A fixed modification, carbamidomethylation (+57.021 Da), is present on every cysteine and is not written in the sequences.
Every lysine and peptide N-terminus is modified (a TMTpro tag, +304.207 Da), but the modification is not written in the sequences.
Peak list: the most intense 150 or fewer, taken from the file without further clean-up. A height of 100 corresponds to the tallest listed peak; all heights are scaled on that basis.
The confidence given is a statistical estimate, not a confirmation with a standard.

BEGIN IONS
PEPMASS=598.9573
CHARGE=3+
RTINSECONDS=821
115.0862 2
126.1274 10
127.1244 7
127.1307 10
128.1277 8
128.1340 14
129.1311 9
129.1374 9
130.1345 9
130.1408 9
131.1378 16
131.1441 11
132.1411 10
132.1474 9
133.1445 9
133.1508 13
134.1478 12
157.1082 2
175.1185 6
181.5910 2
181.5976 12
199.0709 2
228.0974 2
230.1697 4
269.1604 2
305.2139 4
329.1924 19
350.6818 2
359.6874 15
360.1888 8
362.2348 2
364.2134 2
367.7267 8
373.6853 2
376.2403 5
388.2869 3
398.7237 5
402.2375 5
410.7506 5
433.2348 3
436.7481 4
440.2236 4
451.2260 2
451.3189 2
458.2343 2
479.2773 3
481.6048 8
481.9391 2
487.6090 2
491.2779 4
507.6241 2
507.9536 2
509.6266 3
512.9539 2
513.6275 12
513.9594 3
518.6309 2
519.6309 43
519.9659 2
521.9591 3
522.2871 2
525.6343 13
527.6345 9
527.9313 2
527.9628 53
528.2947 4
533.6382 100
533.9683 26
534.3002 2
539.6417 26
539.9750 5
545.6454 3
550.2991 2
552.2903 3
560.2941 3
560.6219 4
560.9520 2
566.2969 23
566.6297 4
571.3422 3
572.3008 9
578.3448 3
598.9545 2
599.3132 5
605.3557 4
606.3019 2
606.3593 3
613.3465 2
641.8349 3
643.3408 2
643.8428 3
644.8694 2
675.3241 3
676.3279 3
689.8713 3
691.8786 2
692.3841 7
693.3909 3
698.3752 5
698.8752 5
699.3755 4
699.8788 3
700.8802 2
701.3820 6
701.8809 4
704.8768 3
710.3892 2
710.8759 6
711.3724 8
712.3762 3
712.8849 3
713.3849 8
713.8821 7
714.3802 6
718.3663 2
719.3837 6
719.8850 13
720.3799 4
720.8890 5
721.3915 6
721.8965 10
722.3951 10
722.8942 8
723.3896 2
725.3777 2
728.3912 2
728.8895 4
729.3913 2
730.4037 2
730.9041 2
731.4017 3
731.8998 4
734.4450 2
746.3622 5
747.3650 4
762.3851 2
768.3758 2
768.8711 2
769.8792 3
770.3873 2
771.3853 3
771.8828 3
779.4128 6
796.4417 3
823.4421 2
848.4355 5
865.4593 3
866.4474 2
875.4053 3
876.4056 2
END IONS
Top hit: SSVRS(+79.97)S(+79.97)LREPGR, fairly high, 90%
Modifications: phosphorylation on S5 and phosphorylation on S6
Molecular formula: C61[13C]7H122N22[15N]2O28P2
Precursor mass error: -0.6 ppm
Explained intensity: 28%
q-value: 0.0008
From protein: Plakophilin-2 (Pkp2, Q9CQ73)
Measured neutral mass: 1793.850 Da
Explained peaks:
175.1185  y1 +R
329.1924  y3 +PG
458.2343  y4 +E
364.2134  y6 2+ +LR
479.2773  b2 +SS
578.3448  b3 +V
734.4450  b4 +R
367.7267  b4 2+
451.2260  b5 2+ +S(+79.97)
157.1082  y1-H2O
440.2236  y4-H2O
710.3892  y6-NH3
796.4417  y7-H3PO4
398.7237  y7-H3PO4 2+
402.2375  b5-H3PO4 2+
566.2969  precursor-H3PO4 3+
598.9545  precursor 3+
305.2139  intact tag
126.1274  tag reporter
127.1244  tag reporter
127.1307  tag reporter
128.1277  tag reporter
128.1340  tag reporter
129.1311  tag reporter
129.1374  tag reporter
130.1345  tag reporter
130.1408  tag reporter
131.1378  tag reporter
131.1441  tag reporter
132.1411  tag reporter
132.1474  tag reporter
133.1445  tag reporter
133.1508  tag reporter
134.1478  tag reporter
566.6297  precursor-H3PO4 3+ iso1

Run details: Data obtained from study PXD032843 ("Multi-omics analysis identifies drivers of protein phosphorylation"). The material is from Mus musculus. Experimental condition: strain: Collaborative Cross strains (mixed in multiplex); material: heart; treatment: fasted 6 hours; extract: Fe-NTA phosphopeptide enrichment; multiplexed samples: male and female mice of 58 Collaborative Cross strains plus pooled reference. Enzyme: trypsin. For these spectra the fragmentation method was HCD.